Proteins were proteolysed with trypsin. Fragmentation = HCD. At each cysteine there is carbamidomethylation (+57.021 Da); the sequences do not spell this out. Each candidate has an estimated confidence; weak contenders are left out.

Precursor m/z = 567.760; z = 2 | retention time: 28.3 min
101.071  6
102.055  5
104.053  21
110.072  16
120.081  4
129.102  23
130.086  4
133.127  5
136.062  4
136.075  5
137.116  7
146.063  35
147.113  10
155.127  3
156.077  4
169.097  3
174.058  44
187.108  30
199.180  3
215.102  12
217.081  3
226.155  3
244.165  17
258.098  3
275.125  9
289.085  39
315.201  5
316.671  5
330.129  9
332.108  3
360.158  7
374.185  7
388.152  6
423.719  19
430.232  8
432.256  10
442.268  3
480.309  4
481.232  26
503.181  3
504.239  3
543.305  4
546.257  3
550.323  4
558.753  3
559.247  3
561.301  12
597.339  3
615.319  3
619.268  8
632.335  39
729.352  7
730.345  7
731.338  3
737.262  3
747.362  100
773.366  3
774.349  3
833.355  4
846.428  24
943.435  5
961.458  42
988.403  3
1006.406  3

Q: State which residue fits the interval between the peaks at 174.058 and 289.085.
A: The distance between the peaks is 115.027, which fits the residue mass of aspartate (D), 115.027.

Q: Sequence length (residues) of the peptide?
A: 9 residues long.

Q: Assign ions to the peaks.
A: y1 +K = 147.113 | y3 +RE = 432.256 | y4 +E = 561.301 | y5 +A = 632.335 | y5++ = 316.671 | y6 +D = 747.362 | y6++ = 374.185 | y7 +V = 846.428 | y7++ = 423.719 | y8 +D = 961.458 | y8++ = 481.232 | b1 +[+42.0106]-M = 174.058 | b2 +D = 289.085 | b3 +V = 388.152 | b4 +D = 503.181 | b8 = 988.403 | y1-H2O = 129.102 | y1-NH3 = 130.086 | y6-H2O = 729.352 | a1 = 146.063 | a3 = 360.158 | parent-H2O++ = 558.753 | parent-NH3++ = 559.247 | internal DV-CO = 187.108 | internal DV = 215.102 | internal DVD = 330.129 | imm E = 102.055 | imm M = 104.053

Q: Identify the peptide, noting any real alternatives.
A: [+42.0106]-MDVDAEREK
How sure: high

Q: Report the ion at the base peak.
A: m/z 747.362 = y6; the last 6 residues (DAEREK), charge 1+.

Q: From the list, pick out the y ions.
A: y1, y3, y4, y5, y6, y7 and y8.